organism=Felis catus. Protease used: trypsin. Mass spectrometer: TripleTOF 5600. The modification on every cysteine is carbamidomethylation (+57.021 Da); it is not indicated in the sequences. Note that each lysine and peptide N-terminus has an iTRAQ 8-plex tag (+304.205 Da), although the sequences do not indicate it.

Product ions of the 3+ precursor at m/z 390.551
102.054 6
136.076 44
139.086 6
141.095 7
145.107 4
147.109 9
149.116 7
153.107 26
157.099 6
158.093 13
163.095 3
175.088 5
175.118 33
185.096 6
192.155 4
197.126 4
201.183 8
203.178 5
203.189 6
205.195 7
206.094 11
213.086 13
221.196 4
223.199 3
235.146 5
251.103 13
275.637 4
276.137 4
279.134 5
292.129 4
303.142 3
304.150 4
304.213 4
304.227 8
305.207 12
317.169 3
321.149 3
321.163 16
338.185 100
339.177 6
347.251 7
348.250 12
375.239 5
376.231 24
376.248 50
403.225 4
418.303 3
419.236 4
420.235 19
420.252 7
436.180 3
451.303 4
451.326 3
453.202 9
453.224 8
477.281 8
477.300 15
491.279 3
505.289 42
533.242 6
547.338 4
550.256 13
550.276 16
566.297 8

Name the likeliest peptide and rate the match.
1. DALYVER 98%

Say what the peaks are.
102.054 [imm. E]; 136.076 [imm. Y]; 158.093 [y1-NH3]; 175.118 [y1]; 403.225 [y3]; 420.235 [b1]; 491.279 [b2]; 566.297 [y4]

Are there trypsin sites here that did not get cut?
No site was missed.

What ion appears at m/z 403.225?
At m/z 403.225 the ion is y3, which denotes the last 3 residues (VER), charge 1+.

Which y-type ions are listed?
y1, y3 and y4.

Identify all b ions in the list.
b1 and b2.